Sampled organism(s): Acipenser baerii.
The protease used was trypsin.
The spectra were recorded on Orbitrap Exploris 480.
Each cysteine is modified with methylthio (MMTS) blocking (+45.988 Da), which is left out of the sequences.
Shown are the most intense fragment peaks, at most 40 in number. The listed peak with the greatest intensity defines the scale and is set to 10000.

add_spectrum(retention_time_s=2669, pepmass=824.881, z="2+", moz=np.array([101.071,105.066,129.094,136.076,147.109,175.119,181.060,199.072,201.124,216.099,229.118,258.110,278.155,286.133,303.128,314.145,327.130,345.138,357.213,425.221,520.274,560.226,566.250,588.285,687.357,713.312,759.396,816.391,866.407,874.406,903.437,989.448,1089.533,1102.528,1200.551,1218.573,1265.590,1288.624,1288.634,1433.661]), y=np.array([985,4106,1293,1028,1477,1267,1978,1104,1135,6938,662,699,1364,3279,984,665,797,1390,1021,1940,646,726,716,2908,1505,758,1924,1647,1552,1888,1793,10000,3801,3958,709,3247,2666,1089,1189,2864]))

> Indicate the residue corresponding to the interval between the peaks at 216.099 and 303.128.
Taking the difference yields 87.029, in agreement with serine (S), residue mass 87.032.

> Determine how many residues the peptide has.
It has 14 residues.

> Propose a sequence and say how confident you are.
  SQSQEVSSEVYFMK, secure, 99%

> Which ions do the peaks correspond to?
101.071 immonium Q
136.076 immonium Y
199.072 b2-NH3
201.124 internal EV-CO
216.099 b2
229.118 internal EV
258.110 internal QE
278.155 y2
303.128 b3
327.130 internal SQE-H2O
345.138 internal SQE
425.221 y3
560.226 b5
588.285 y4
687.357 y5
816.391 y6
903.437 y7
1089.533 y9
1200.551 y10-H2O
1218.573 y10
1433.661 y12

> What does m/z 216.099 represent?
At m/z 216.099 the ion is b2, which denotes the first 2 residues (SQ), charge 1+.